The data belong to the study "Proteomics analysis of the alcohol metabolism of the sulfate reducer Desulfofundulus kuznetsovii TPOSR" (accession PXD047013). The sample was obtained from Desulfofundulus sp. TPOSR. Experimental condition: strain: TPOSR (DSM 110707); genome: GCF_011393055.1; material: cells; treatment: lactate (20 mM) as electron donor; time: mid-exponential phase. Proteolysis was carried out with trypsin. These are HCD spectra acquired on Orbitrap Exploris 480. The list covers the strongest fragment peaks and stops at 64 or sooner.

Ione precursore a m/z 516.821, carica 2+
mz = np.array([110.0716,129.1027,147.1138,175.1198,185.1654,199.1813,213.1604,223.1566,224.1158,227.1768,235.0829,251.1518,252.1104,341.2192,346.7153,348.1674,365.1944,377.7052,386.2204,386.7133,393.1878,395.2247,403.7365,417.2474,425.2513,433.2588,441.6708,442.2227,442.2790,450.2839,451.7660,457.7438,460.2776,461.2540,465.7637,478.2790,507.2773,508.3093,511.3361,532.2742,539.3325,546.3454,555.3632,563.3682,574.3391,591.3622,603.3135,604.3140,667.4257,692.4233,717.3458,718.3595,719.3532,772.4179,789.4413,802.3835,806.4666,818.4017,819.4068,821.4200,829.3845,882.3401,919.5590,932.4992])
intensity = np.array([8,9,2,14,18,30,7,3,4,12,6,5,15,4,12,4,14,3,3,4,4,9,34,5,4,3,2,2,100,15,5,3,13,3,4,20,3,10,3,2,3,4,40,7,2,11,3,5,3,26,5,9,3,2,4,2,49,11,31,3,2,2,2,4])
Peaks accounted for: y1 +R (175.12), y4 +PVA (442.28), y5 +I (555.36), y6 +H (692.42), y6(2+) (346.72), y7 +N (806.47), y7(2+) (403.74), y8 +I (919.56), y8(2+) (460.28), b2 +LI (227.18), b3 +N (341.22), b4 +H (478.28), b5 +I (591.36), y4-NH3 (425.25), y7-NH3 (789.44), y7-NH3(2+) (395.22), y8-NH3(2+) (451.77), b4-NH3 (461.25), b5-NH3 (574.34), a2 (199.18), a4 (450.28), a5 (563.37), p-NH3(2+) (508.31), int(HI-CO) (223.16), int(NH-CO) (224.12), int(HI) (251.15), int(NH) (252.11), int(INH) (365.19), imm(H) (110.07)
Putative IDs:
- LINHIPVAR: 99%
Mods: none
Formula: C47H81N15O11
Theoretical neutral mass: 1031.6240 Da
Share of listed intensity explained: 73%
Backbone bonds with an ion: 6 of 8
Precursor neutral mass: 1031.627 Da
Stretches of unproven order: P6-A8
Another precursor seems to contribute: VLTNADLER (2+), giving b2 (213.16), y3 (417.25), y4 (532.27), y5 (603.31), y7 (818.40)